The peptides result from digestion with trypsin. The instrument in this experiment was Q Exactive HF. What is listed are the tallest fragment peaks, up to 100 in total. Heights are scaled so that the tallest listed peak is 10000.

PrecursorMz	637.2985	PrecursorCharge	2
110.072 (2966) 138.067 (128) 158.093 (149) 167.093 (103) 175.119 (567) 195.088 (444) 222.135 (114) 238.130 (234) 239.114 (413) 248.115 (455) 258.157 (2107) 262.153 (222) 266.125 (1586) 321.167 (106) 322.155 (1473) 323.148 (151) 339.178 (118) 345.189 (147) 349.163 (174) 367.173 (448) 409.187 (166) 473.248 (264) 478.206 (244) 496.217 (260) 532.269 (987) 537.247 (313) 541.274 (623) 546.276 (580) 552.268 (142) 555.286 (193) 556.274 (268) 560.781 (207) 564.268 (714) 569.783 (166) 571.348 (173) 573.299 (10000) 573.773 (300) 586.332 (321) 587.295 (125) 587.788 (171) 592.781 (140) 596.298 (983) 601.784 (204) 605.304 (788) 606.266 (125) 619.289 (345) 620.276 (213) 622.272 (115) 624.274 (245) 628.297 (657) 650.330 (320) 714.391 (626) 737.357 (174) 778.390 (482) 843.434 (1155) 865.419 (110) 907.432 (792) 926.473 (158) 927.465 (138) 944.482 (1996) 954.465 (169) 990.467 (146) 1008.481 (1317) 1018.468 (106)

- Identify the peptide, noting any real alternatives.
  {"AGHTEQLQM(+15.99)SR": 0.90}

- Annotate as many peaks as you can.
  110.07: H immonium
158.09: y1-NH3+
175.12: y1+
238.13: a3+
248.12: b3-H2O+
262.15: y2+
266.13: b3+
339.18: a4+
345.19: y3-CH4SO+
349.16: b4-H2O+
367.17: b4+
409.19: y3+
473.25: y4-CH4SO+
478.21: b5-H2O+
496.22: b5+
537.25: y4+
564.27: y9-H2O++
569.78: y10-CH4SO++
586.33: y5-CH4SO+
592.78: y10-H2O++
601.78: y10++
605.30: prec-CH4SO++
606.27: b6-H2O+
624.27: b6+
628.30: prec-H2O++
650.33: y5+
714.39: y6-CH4SO+
737.36: b7+
778.39: y6+
843.43: y7-CH4SO+
865.42: b8+
907.43: y7+
944.48: y8-CH4SO+
990.47: y8-H2O+
1008.48: y8+